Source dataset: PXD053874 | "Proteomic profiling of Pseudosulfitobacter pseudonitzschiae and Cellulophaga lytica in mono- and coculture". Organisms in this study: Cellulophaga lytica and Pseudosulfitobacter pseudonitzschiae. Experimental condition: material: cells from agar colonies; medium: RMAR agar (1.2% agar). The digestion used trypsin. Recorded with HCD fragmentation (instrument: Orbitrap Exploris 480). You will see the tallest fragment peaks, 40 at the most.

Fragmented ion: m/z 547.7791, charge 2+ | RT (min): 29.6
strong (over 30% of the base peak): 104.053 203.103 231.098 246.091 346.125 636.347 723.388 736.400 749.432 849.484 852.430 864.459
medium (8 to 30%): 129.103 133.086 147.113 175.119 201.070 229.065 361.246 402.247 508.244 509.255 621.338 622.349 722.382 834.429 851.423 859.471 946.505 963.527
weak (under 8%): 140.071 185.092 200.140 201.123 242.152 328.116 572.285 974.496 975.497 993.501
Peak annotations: 175.119: y1 | 402.247: y3 | 636.347: y5 | 749.432: y6 | 864.459: y7 | 993.501: y8 | 231.098: b2 | 346.125: b3 | 975.497: y8-H2O | 328.116: b3-H2O | 203.103: a2 | 201.123: internal LS
Likeliest peptide: TEDLSFLNR - confident, 99%
PTMs: none; Error: +3.0 ppm; Matched intensity: 44%; Backbone bonds with an ion: 6 of 8
Probable second peptide in the scan: AGIETIAFDR (2+, m/z 546.79): 242.152: b3 | 621.338: y5 | 722.382: y6 | 851.423: y7